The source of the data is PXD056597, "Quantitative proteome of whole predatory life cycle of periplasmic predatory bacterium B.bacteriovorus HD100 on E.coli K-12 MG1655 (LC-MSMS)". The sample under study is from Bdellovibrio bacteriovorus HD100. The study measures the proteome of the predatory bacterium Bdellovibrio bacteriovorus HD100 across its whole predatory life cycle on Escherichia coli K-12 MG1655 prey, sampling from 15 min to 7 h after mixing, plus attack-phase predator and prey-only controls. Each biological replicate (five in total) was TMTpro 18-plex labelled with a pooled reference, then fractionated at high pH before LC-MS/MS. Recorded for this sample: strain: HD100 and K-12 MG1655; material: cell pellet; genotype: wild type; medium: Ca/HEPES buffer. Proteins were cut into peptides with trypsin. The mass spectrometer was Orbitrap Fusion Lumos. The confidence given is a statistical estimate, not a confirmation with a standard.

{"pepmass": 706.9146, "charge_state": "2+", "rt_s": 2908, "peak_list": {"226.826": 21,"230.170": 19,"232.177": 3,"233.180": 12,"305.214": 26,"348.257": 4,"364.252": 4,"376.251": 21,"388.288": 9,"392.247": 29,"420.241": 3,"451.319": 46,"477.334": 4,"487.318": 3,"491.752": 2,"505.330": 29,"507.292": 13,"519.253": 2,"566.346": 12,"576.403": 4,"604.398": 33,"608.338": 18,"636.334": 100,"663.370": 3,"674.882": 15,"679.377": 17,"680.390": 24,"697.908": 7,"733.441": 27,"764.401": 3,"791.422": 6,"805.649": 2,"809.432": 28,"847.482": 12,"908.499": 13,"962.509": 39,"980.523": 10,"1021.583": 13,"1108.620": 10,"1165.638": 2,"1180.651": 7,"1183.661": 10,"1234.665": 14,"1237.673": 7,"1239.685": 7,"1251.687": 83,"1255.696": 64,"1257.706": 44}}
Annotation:
mz,ion
305.214,cleaved tag
364.252,a(1)
392.247,b(1)
451.319,y(1)
477.334,a(2)
487.318,b(2)-18
505.330,b(2)
566.346,y(2)
576.403,a(3)
604.398,b(3)
680.390,y(3)
697.908,precursor-18^2
733.441,b(4)
791.422,y(4)-18
809.432,y(4)
847.482,b(5)
908.499,y(5)
962.509,b(6)
1021.583,y(6)
Suggested sequence: [TMTpro]-SLVENDK[TMTpro]
Confidence: high, 99%
Modified residues: a TMTpro tag on the N-terminus and a TMTpro tag on K7
Formula: C49[13C]14H107N11[15N]4O20
Precursor error: -1.5 ppm
Explained intensity: 41%
Cleavages seen: 6 of 6
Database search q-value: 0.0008
Protein: Phosphoglycerate kinase (pgk, P62410)
Position in protein: 242-248
Order not fixed by the main ion series: none